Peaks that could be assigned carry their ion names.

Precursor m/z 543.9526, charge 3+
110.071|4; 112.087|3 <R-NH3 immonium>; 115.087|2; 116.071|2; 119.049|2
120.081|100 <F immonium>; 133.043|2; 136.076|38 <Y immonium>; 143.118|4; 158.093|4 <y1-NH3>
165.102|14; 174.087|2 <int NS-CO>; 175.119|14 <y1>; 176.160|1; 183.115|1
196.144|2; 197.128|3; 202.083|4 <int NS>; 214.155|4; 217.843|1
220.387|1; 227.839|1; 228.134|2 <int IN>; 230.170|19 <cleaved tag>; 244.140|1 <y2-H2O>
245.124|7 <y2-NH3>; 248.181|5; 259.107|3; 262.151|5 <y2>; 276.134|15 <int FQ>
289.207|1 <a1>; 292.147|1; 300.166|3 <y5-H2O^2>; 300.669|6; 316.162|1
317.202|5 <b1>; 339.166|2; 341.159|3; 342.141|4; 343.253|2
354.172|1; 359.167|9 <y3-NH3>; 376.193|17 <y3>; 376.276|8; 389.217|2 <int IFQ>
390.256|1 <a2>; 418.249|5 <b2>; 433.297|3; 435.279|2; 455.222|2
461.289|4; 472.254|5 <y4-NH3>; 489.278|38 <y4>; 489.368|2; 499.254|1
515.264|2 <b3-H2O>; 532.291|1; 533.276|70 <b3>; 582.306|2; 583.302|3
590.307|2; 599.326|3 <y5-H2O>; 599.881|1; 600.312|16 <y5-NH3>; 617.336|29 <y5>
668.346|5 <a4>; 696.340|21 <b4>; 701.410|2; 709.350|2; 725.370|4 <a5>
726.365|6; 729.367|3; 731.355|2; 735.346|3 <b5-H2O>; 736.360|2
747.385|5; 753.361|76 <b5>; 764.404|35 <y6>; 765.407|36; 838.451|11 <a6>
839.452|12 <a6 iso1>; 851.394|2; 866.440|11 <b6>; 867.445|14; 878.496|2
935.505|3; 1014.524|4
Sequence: [TMT6plex]-STDYGIFQINSR (very strong)
Chemical formula: C69[13C]4H113N18[15N]O23; Explained intensity: 76%; Bonds covered: 11 of 11; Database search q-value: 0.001; Taxon: Homo sapiens; Observed mass: 1628.836 Da

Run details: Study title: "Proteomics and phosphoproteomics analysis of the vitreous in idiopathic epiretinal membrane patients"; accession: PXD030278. Material from Homo sapiens was analysed. Experimental condition: material: vitreous humor. Proteins were digested with trypsin. Fragmentation was carried out by HCD, with Orbitrap Exploris 480 as the instrument.